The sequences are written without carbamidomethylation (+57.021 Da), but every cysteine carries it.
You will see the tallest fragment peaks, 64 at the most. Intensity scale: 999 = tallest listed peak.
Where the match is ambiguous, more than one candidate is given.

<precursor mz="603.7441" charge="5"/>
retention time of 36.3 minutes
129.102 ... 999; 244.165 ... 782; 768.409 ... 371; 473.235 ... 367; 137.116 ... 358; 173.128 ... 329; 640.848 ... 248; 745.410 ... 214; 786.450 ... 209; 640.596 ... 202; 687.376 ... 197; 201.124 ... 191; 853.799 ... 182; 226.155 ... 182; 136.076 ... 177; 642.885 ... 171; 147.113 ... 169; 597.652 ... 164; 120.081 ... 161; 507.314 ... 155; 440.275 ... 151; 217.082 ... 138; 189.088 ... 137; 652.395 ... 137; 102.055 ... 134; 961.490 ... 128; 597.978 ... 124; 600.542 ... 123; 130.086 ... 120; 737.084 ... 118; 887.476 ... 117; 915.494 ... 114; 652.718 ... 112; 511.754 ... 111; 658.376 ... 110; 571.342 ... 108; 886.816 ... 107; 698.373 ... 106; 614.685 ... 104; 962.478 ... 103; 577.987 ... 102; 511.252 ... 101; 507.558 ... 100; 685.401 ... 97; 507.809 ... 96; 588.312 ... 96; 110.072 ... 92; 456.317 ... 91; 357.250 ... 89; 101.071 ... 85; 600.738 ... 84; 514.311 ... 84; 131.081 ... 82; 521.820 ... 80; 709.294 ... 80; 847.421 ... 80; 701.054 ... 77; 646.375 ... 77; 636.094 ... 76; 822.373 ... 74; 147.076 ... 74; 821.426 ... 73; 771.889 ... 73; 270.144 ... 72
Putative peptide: SSSRAVVVKKIETRDGKLVSESSDVLPK
Match confidence: confident
Competing matches: none
Mods: none; Formula: C129H228N38O44; Calculated monoisotopic mass: 3013.6772 Da; Share of listed intensity explained: 45%; Cleavages seen: 16 of 27; Source protein: Keratin, type II cytoskeletal 8 (KRT8, P05787)
Matched peaks:
ion	m/z
immonium E	102.06
y1-H2O	129.10
y1-NH3	130.09
a2	147.08
y1	147.11
y2-H2O	226.16
y2	244.17
y3	357.25
y4	456.32
b10++	521.82
y5	571.34
b6	588.31
b17+++	614.69
b12++	642.89
b18+++	652.40
y6	658.38
b19+++	685.40
b7	687.38
y19+++	701.05
y7	745.41
b8	786.45
b24+++	853.80
b25+++	886.82
y9	961.49

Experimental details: The analysed material came from Homo sapiens. Acquired with HCD fragmentation.